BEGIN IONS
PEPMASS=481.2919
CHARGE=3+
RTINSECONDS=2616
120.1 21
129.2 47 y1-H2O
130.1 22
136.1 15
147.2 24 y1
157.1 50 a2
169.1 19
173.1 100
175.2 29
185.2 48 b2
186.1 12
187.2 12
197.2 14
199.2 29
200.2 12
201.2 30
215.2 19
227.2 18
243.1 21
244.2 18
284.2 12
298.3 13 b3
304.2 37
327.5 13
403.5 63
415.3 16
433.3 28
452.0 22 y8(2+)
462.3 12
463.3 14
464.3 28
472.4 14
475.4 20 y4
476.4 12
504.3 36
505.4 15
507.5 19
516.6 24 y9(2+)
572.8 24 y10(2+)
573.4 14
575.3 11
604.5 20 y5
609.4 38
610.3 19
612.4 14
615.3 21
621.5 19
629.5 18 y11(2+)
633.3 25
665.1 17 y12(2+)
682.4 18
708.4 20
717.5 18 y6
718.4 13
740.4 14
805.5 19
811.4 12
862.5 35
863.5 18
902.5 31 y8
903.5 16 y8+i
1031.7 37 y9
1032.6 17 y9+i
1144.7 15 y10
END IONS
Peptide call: LAILEGQLESIKK
Reliability: high, 99%
Also possible: nothing close
PTMs: none
Elemental formula: C65H116N16O20
Calculated mass: 1440.8552 Da
Precursor error: -0.9 ppm
Bond coverage: 9 of 12
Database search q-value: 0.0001
Protein match: Uncharacterized protein (A0A913WWE5)
Location: 1087-1099
Stretches of unproven order: G6-Q7, S10-K12

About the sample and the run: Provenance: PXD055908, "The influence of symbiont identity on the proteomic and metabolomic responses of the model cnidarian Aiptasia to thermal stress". The sample was sourced from Exaiptasia diaphana. Experimental condition: material: host tissue fraction (symbionts removed). Digestion was done with trypsin. The spectra come from Orbitrap Fusion Lumos, and fragmentation was by HCD. Fragment masses are of low resolution, good to about 0.5 m/z.